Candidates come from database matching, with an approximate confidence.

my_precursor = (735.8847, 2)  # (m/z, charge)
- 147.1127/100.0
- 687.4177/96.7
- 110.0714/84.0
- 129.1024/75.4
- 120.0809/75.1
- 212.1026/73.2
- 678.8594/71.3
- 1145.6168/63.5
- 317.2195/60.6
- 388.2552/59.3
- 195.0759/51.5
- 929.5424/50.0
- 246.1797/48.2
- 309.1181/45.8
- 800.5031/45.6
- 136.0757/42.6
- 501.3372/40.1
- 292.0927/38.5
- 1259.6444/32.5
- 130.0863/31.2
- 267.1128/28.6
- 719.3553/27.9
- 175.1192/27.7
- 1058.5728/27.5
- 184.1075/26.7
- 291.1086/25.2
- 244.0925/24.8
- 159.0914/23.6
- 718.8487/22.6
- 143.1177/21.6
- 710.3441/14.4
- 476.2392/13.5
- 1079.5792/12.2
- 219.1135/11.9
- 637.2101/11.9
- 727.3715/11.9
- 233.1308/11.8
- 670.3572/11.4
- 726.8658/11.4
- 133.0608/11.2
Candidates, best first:
- NPNSEEIWLAAVK | almost certain, 99%
Mods: none | Elemental formula: C66H103N17O21 | Calculated monoisotopic mass: 1469.7514 Da | Explained intensity: 67% | Precursor neutral mass: 1469.755 Da
Fragment assignments: y1+ at 147.1127 | y6+ at 687.4177 | y1-H2O+ at 129.1024 | b2+ at 212.1026 | y12++ at 678.8594 | y10+ at 1145.6168 | y3+ at 317.2195 | y4+ at 388.2552 | b2-NH3+ at 195.0759 | y8+ at 929.5424 | y2+ at 246.1797 | b3-NH3+ at 309.1181 | y7+ at 800.5031 | y5+ at 501.3372 | y11+ at 1259.6444 | y1-NH3+ at 130.0863 | y9+ at 1058.5728 | a2+ at 184.1075 | imm. W at 159.0914 | prec-NH3++ at 727.3715 | prec-H2O++ at 726.8658

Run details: The sample derives from Homo sapiens. Sample details: material: peripheral blood mononuclear cell nuclear extract; treatment: none (nuclear proteome); extract: nuclear extract, FASP digest; method: label-free, SAX fractionation; fraction: SAX pH 5. The technique used to fragment the peptides was HCD.